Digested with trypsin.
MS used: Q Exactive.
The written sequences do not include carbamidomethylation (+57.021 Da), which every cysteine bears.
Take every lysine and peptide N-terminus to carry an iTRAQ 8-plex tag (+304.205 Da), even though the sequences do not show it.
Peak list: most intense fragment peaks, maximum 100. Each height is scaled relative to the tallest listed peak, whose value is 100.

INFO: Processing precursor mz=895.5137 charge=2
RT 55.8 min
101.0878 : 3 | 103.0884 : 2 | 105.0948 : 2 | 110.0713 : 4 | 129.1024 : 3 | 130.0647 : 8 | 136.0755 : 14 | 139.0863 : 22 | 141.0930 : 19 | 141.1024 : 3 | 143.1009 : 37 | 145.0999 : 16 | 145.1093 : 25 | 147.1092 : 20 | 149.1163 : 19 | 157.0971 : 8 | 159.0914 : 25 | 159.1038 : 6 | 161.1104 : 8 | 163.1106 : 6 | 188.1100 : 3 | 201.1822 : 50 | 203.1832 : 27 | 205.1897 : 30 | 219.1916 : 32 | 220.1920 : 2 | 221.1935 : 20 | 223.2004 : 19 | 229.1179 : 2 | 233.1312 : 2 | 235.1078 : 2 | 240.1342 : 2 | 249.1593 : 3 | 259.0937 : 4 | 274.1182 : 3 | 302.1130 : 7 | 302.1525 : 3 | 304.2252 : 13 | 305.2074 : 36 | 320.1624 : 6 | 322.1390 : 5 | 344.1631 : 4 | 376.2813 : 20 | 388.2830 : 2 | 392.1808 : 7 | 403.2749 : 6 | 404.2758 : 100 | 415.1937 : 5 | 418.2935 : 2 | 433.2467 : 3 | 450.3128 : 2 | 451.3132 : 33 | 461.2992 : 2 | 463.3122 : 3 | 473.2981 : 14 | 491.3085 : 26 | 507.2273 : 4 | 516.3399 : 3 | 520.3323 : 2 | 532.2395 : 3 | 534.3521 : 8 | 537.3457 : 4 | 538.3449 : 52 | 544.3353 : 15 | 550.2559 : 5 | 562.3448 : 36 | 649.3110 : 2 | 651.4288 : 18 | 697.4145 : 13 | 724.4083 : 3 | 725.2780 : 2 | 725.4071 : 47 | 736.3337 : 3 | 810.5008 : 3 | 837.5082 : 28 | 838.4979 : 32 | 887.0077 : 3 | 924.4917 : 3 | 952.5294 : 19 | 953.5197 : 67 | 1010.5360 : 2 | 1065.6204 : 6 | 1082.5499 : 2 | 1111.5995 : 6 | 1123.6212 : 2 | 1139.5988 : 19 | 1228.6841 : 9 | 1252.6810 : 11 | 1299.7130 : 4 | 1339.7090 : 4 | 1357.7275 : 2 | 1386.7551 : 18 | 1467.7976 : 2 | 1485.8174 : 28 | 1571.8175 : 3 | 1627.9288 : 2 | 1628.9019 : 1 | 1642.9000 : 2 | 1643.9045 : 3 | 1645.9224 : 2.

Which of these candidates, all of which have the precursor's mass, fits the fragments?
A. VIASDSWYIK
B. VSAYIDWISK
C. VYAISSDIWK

Option B, VSAYIDWISK.

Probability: 0.99
Matched peaks:
y1	451.3132
y2	538.3449
y3	651.4288
y4	837.5082
y5	952.5294
y6	1065.6204
y7	1228.6841
y8	1299.7130
y9	1386.7551
b1	404.2758
b2	491.3085
b3	562.3448
b4	725.4071
b5	838.4979
b6	953.5197
b7	1139.5988
b8	1252.6810
b9	1339.7090
y2-H2O	520.3323
b2-H2O	473.2981
b3-H2O	544.3353
a1	376.2813
a2	463.3122
a3	534.3521
a4	697.4145
a5	810.5008
a7	1111.5995
precursor-NH3²⁺	887.0077
internal ID	229.1179
internal AY	235.1078
internal DW-CO	274.1182
internal DW	302.1130
internal SAY	322.1390
internal YID	392.1808
internal IDW	415.1937
Y immonium	136.0755
W immonium	159.0914
cleaved tag	305.2074